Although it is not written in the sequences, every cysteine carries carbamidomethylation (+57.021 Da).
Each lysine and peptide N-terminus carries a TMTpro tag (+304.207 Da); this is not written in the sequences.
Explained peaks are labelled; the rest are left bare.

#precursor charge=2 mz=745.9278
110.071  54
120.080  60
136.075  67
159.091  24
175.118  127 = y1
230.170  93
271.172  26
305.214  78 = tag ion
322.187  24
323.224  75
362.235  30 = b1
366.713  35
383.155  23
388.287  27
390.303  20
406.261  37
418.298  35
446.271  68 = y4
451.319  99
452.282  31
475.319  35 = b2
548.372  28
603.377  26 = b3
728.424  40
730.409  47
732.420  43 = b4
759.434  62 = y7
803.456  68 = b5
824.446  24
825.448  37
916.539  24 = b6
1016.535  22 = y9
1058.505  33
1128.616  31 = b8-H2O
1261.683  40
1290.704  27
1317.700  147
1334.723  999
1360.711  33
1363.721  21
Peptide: GLQEALETVAR
Confidence: almost certain
Formula: C58[13C]7H112N16[15N]2O21; Theoretical neutral mass: 1489.8425 Da; Intensity explained: 22%; Neutral mass: 1489.841 Da; Residues whose order the peaks leave open: T8-A10

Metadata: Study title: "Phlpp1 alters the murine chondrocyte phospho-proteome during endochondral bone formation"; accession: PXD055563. Organism(s): Mus musculus. Recorded for this sample: material: chondrocytes; extract: total protein (unenriched); fraction: 03. Enzyme used for proteolysis: trypsin. Measured on Orbitrap Fusion Lumos.